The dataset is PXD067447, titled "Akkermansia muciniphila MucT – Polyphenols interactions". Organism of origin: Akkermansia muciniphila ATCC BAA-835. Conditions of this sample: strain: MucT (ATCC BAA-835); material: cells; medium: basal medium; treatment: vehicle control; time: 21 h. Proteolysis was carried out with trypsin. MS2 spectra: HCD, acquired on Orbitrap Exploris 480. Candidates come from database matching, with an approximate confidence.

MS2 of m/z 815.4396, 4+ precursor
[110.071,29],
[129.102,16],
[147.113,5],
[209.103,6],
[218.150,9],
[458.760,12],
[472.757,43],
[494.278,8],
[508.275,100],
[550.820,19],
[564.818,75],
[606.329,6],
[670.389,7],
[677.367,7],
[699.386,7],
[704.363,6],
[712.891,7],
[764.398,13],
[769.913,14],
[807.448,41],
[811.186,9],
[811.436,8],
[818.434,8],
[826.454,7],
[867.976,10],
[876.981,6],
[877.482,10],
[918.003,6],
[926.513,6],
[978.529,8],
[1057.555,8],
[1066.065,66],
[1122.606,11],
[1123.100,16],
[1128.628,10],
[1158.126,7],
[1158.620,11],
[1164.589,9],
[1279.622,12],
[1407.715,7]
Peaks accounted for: 147.113: y1, 218.150: y2, 606.329: y6, 677.367: y7, 764.398: y8, 877.482: y9, 978.529: y10, 1164.589: y12, 1279.622: y13, 1407.715: y14, 704.363: y14++, 1066.065: y22++, 1122.606: y23++, 1158.126: y24++, 670.389: b6, 807.448: b7, 472.757: b8++, 508.275: b9++, 1128.628: b10, 564.818: b10++, 712.891: b14++, 769.913: b15++, 826.454: b16++, 876.981: b17++, 926.513: b18++, 129.102: y1-H2O, 867.976: b17-H2O++, 918.003: b18-NH3++, 811.186: prec-NH3++++, 209.103: int. AH, 110.071: immonium H, 811.436: prec-NH3++++ 13C, 1123.100: y23++ 13C, 1158.620: y24++ 13C
Candidate sequences:
1) TREVLAHHAIPAGANLTVKDGETISAGTMVAK (confidence 99%)
Mods: none; Calculated mass: 3257.7190 Da; Explained intensity: 91%; Backbone bonds with an ion: 19 of 31; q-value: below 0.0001; Source protein: DNA-directed RNA polymerase subunit beta' (rpoC, B2UQY1); Protein's organism: Akkermansia muciniphila; Observed mass: 3257.729 Da; Residues the ladder does not order: T1-A6, P11-A14, G21-E22, G27-V30